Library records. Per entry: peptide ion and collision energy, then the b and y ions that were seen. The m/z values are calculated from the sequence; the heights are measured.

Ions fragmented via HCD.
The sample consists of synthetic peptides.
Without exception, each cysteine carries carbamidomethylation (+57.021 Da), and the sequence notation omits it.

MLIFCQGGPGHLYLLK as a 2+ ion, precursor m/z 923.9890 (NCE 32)
(147.113) 310 = y(1),
(245.132) 999 = b(2),
(260.197) 190 = y(2),
(358.216) 360 = b(3),
(373.281) 100 = y(3),
(536.344) 110 = y(4),
(649.428) 90 = y(5),
(671.850) 70 = y(12)(2+),
(745.385) 100 = y(13)(2+),
(793.374) 50 = b(6),
(801.927) 60 = y(14)(2+),
(940.561) 170 = y(8),
(997.583) 110 = y(9),
(1054.604) 300 = y(10),
(1182.663) 60 = y(11),
(1198.550) 60 = b(11),
(1342.694) 210 = y(12),
(1474.697) 50 = b(13),
(1489.762) 180 = y(13),
(1602.846) 40 = y(14)

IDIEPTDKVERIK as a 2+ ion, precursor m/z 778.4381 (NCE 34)
(147.113) 40 = y(1),
(229.118) 390 = b(2),
(260.197) 30 = y(2),
(342.202) 280 = b(3),
(386.756) 30 = y(6)(2+),
(416.298) 90 = y(3),
(444.269) 30 = y(7)(2+),
(471.245) 90 = b(4),
(494.793) 60 = y(8)(2+),
(543.319) 899 = y(9)(2+),
(545.341) 90 = y(4),
(607.841) 130 = y(10)(2+),
(644.409) 130 = y(5),
(648.843) 50 = b(11)(2+),
(664.383) 230 = y(11)(2+),
(705.385) 30 = b(12)(2+),
(721.896) 170 = y(12)(2+),
(772.504) 260 = y(6),
(887.531) 100 = y(7),
(988.579) 90 = y(8),
(1085.631) 999 = y(9),
(1214.674) 140 = y(10),
(1327.758) 40 = y(11),
(1442.785) 20 = y(12)

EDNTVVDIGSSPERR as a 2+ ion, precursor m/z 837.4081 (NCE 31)
(175.119) 150 = y(1),
(245.077) 20 = b(2),
(331.220) 190 = y(2),
(359.120) 50 = b(3),
(394.704) 20 = y(7)(2+),
(451.246) 999 = y(8)(2+),
(460.167) 110 = b(4),
(508.760) 60 = y(9)(2+),
(557.315) 30 = y(4),
(558.294) 90 = y(10)(2+),
(559.236) 110 = b(5),
(607.828) 50 = y(11)(2+),
(658.352) 50 = y(12)(2+),
(715.373) 929 = y(13)(2+),
(731.379) 20 = y(6),
(772.887) 130 = y(14)(2+),
(788.401) 80 = y(7),
(886.415) 20 = b(8),
(901.485) 380 = y(8),
(1016.512) 60 = y(9),
(1115.580) 100 = y(10),
(1214.649) 30 = y(11),
(1343.596) 20 = b(13),
(1499.697) 50 = b(14)

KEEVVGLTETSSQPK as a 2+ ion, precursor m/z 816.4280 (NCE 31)
(147.113) 150 = y(1),
(244.166) 859 = y(2),
(258.145) 170 = b(2),
(387.187) 210 = b(3),
(459.256) 140 = y(4),
(486.256) 330 = b(4),
(546.288) 90 = y(5),
(585.324) 380 = b(5),
(642.346) 40 = b(6),
(647.336) 170 = y(6),
(755.430) 160 = b(7),
(776.378) 100 = y(7),
(856.477) 70 = b(8),
(877.426) 629 = y(8),
(990.510) 150 = y(9),
(1047.532) 999 = y(10),
(1086.568) 50 = b(10),
(1146.600) 559 = y(11),
(1245.668) 130 = y(12),
(1374.711) 90 = y(13),
(1388.690) 140 = b(13),
(1503.754) 130 = y(14)

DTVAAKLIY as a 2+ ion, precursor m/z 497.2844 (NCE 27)
(182.081) 999 = y(1),
(217.082) 579 = b(2),
(295.165) 100 = y(2),
(316.150) 170 = b(3),
(387.187) 160 = b(4),
(389.247) 160 = y(7)(2+),
(408.249) 20 = y(3),
(458.225) 140 = b(5),
(536.344) 140 = y(4),
(586.320) 100 = b(6),
(607.381) 440 = y(5),
(678.419) 939 = y(6),
(699.404) 519 = b(7),
(777.487) 410 = y(7),
(812.488) 380 = b(8)

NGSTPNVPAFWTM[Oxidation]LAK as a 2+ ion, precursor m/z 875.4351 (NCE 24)
(147.113) 16 = y(1),
(172.072) 64 = b(2),
(259.104) 48 = b(3),
(360.151) 97 = b(4),
(571.247) 48 = b(6),
(579.317) 97 = y(5),
(670.315) 274 = b(7),
(695.863) 419 = y(12)(2+),
(746.387) 177 = y(13)(2+),
(765.396) 64 = y(6),
(818.414) 16 = y(15)(2+),
(912.465) 48 = y(7),
(1080.555) 999 = y(9),
(1179.623) 48 = y(10),
(1390.719) 435 = y(12)

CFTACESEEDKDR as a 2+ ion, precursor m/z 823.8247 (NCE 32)
(175.119) 250 = y(1),
(290.146) 130 = y(2),
(308.106) 509 = b(2),
(409.154) 519 = b(3),
(418.241) 350 = y(3),
(533.268) 150 = y(4),
(619.751) 160 = y(10)(2+),
(662.310) 150 = y(5),
(670.275) 480 = y(11)(2+),
(791.353) 130 = y(6),
(878.385) 629 = y(7),
(1007.428) 569 = y(8),
(1167.458) 839 = y(9),
(1238.495) 749 = y(10),
(1339.543) 999 = y(11)

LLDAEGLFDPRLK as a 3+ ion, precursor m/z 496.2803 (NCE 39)
(147.113) 30 = y(1),
(227.175) 70 = b(2),
(257.179) 100 = y(4)(2+),
(260.197) 10 = y(2),
(342.202) 30 = b(3),
(388.227) 20 = y(6)(2+),
(416.298) 10 = y(3),
(473.279) 30 = y(8)(2+),
(513.351) 999 = y(4),
(537.801) 10 = y(9)(2+),
(628.378) 20 = y(5),
(775.446) 50 = y(6),
(888.530) 20 = y(7),
(945.552) 70 = y(8),
(1074.594) 20 = y(9)